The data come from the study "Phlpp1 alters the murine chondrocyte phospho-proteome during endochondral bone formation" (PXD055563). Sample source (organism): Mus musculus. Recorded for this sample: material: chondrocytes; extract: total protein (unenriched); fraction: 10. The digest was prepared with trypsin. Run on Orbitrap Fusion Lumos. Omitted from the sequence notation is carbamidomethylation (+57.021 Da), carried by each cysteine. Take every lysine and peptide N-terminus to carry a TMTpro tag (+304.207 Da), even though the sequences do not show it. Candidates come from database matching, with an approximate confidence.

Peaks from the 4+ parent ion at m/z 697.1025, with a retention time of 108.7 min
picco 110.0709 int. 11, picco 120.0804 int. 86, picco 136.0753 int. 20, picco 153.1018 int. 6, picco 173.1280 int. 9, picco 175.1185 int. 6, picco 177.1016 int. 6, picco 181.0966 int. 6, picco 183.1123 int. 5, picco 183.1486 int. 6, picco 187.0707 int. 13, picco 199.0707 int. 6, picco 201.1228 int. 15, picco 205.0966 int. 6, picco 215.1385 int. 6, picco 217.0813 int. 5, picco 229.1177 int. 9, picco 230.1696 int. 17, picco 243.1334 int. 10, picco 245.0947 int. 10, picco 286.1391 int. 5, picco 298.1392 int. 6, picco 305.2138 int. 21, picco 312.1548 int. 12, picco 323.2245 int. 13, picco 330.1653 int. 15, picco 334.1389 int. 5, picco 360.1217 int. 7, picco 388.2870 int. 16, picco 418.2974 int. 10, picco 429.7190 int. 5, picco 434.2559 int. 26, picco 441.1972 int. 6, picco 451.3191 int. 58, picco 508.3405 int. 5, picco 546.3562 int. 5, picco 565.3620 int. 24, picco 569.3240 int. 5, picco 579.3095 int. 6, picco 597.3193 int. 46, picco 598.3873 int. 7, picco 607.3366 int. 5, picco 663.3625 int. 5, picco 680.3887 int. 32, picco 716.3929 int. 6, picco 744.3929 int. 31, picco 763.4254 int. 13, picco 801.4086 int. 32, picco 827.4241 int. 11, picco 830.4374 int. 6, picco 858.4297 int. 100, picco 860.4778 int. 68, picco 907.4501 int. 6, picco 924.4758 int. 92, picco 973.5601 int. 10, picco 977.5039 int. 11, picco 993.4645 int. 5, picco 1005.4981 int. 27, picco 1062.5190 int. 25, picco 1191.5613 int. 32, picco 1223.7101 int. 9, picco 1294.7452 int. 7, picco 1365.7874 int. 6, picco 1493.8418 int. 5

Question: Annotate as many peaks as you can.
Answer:
| m/z | ion |
|---|---|
| 451.32 | y1 |
| 565.36 | y2 |
| 680.39 | y3 |
| 827.42 | y4 |
| 924.48 | y5 |
| 434.26 | b1 |
| 597.32 | b2 |
| 744.39 | b3 |
| 801.41 | b4 |
| 858.43 | b5 |
| 1005.50 | b6 |
| 1062.52 | b7 |
| 1191.56 | b8 |
| 663.36 | y3-NH3 |
| 763.43 | y4-CH4SO |
| 860.48 | y5-CH4SO |
| 907.45 | y5-NH3 |
| 973.56 | y6-CH4SO |
| 579.31 | b2-H2O |
| 569.32 | a2 |
| 716.39 | a3 |
| 830.44 | a5 |
| 977.50 | a6 |
| 173.13 | internal SI-CO |
| 177.10 | internal FG-CO |
| 183.11 | internal SI-H2O |
| 187.07 | internal GE |
| 199.07 | internal ES-H2O |
| 201.12 | internal SI |
| 205.10 | internal FG |
| 215.14 | internal IE-CO |
| 217.08 | internal ES |
| 229.12 | internal EV |
| 243.13 | internal IE |
| 245.09 | internal PM(+15.99) |
| 286.14 | internal GEV |
| 312.15 | internal ESI-H2O |
| 330.17 | internal ESI |
| 334.14 | internal FGE |
| 360.12 | internal PM(+15.99)D |
| 120.08 | immonium F |
| 136.08 | immonium Y |
| 305.21 | whole tag |

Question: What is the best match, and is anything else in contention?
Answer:
#1 EYFGGFGEVESIELPM(+15.99)DNK 99%

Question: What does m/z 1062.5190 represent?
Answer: m/z 1062.5190 is labelled b7, which refers to the first 7 residues (EYFGGFG), charge 1+.

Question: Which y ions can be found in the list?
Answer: y1, y2, y3, y4 and y5.